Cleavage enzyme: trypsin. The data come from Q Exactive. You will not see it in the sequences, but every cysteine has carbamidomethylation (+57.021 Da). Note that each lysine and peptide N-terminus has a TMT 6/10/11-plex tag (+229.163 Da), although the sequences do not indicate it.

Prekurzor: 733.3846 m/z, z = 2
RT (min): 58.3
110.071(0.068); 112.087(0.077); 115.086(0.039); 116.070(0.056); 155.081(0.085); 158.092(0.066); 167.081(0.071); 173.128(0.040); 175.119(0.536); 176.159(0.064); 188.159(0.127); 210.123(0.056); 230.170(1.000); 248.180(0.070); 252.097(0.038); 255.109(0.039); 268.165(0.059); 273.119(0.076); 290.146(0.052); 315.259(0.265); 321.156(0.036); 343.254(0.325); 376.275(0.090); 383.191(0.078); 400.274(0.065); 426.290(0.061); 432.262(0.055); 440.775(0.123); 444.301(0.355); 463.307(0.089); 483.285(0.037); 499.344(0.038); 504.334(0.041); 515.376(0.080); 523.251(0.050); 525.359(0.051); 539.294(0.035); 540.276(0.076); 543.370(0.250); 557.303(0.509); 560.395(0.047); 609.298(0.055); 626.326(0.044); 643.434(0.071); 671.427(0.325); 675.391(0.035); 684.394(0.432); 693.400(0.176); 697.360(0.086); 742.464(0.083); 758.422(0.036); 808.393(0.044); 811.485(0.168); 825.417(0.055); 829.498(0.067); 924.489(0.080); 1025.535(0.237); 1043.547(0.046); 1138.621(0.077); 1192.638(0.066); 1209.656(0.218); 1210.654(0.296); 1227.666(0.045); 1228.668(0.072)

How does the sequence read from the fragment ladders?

The precursor sits at m/z 733.3846 with charge 2+, so the neutral mass is 1464.755 Da.

y series read C-terminus first; origin at water plus a proton (19.018):
y1 175.119: +156.101 = R
y2 290.146: +115.027 = D
y ion 557.303: +267.157 = a gap, not read here
Remainder from the last y ion to MH+: 908.46 = a gap, not read here

Stepping through the b ions from the N-terminus, beginning from a proton (1.007):
b1 343.254: +342.247 = L/I with the terminal +229.16
b2 444.301: +101.047 = T
b3 543.370: +99.069 = V
b4 671.427: +128.057 = Q
b5 742.464: +71.037 = A

The complement of y 557.303 lies 167.00 from b 742.464: S(+79.97)

That gives LTVQAS[+79.9663][gap 267.157]DR; these steps do not settle the rest. L = Leu or Ile.

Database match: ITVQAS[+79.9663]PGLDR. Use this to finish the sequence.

267.157 Da is PGL, whose residues add up to 267.158.
Total: 1464.754 Da calculated, 1464.755 Da from the precursor.

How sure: high, 99%
Peak identities: 112.087 (imm R-NH3); 155.081 (internal PG); 158.092 (y1-NH3+); 175.119 (y1+); 230.170 (whole tag); 268.165 (internal PGL); 273.119 (y2-NH3+); 290.146 (y2+); 315.259 (a1+); 343.254 (b1+); 383.191 (internal PGLD); 426.290 (b2-H2O+); 444.301 (b2+); 515.376 (a3+); 525.359 (b3-H2O+); 539.294 (y5-H2O+); 540.276 (y5-NH3+); 543.370 (b3+); 557.303 (y5+); 626.326 (y6-H3PO4+); 643.434 (a4+); 671.427 (b4+); 684.394 (precursor-H3PO4++); 697.360 (y7-H3PO4+); 742.464 (b5+); 811.485 (b6-H3PO4+); 825.417 (y8-H3PO4+); 924.489 (y9-H3PO4+); 1025.535 (y10-H3PO4+)